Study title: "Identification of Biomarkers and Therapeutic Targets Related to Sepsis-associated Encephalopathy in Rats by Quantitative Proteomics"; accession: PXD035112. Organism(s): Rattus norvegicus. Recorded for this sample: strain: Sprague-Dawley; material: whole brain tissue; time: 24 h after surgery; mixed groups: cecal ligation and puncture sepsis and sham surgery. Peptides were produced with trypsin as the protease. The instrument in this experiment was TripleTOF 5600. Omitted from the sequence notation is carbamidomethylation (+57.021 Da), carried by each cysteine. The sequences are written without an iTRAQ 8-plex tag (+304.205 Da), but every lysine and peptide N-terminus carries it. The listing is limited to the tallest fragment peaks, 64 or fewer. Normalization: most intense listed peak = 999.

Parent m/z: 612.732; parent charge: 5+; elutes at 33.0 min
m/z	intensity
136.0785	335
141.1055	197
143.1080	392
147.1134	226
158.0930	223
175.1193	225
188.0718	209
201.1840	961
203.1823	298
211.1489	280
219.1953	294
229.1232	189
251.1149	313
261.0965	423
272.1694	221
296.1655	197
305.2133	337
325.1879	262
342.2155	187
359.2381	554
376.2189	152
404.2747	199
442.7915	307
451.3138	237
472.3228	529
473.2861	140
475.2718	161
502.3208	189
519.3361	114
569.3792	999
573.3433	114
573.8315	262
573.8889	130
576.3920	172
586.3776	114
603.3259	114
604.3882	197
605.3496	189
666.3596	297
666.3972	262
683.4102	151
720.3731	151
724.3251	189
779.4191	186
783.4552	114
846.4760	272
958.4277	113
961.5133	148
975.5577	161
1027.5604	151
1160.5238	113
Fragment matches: 569.3792 y5, 359.2381 y3, 472.3228 y4, 305.2133 cleaved tag, 136.0785 Y immonium, 442.7915 b2++, 846.4760 y7, 325.1879 NPL internal, 573.8315 b4++, 666.3972 y6-NH3, 175.1193 y1, 158.0930 y1-NH3, 605.3496 DGK internal, 342.2155 y6++, 683.4102 y6, 961.5133 y8
Interpretation: KFFDANYDGKDYNPLLAR [confident, 99%]
PTMs: only the fixed ones
Calculated mass: 3058.6644 Da
Intensity explained: 40%
From protein: Microtubule-associated protein RP/EB family member 3 (Mapre3, Q5XIT1)
Protein positions: 113-130
Order not shown by the fragments: K1-F2, F3-D4, A5-K10, L16-A17